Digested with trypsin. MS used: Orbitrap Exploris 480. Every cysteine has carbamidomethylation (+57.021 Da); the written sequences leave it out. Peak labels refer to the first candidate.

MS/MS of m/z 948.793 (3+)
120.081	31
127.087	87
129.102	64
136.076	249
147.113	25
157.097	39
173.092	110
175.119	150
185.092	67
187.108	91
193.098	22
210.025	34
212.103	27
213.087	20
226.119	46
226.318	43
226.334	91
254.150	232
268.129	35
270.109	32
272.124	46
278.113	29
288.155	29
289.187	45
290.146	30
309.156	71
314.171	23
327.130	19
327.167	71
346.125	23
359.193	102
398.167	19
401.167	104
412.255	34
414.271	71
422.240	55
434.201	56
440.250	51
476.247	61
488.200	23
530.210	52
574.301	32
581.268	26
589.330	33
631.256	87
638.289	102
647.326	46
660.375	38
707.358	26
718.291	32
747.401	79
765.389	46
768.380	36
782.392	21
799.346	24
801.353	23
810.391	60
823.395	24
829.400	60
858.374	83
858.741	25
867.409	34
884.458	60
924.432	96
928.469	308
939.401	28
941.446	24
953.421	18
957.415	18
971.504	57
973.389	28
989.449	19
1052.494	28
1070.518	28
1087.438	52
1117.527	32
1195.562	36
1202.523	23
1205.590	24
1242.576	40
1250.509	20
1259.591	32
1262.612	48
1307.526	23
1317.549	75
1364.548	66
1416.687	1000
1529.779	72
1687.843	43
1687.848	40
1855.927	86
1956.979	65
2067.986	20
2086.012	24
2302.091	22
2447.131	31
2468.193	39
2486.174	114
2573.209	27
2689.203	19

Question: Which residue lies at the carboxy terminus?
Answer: That is arginine (R).

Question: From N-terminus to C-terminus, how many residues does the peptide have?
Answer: The peptide has 29 residues.

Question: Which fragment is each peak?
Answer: 175.119 = y1+; 290.146 = y2+; 476.247 = y4+; 589.330 = y5+; 747.401 = y7+; 884.458 = y8+; 1205.590 = y11+; 1262.612 = y12+; 1416.687 = y14+; 1529.779 = y15+; 765.389 = y15++; 1687.843 = y17+; 1855.927 = y19+; 928.469 = y19++; 1956.979 = y20+; 2086.012 = y21+; 2302.091 = y23+; 2486.174 = y25+; 2573.209 = y26+; 173.092 = b2+; 359.193 = b4+; 989.449 = b10+; 254.150 = b3-H2O+; 157.097 = internal SP-CO; 185.092 = internal SP; 187.108 = internal VS; 212.103 = internal PGG; 226.119 = internal PAG; 272.124 = internal SPS; 288.155 = internal TVS; 327.167 = internal TPAG; 346.125 = internal TDE; 401.167 = internal PSTD; 440.250 = internal PAGTL; 530.210 = internal PSTDE; 631.256 = internal PSTDET; 120.081 = immonium F

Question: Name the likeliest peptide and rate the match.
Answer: ATVSPSTDETPAGTLPGGSFSHSALSVDR
Posterior probability: 99%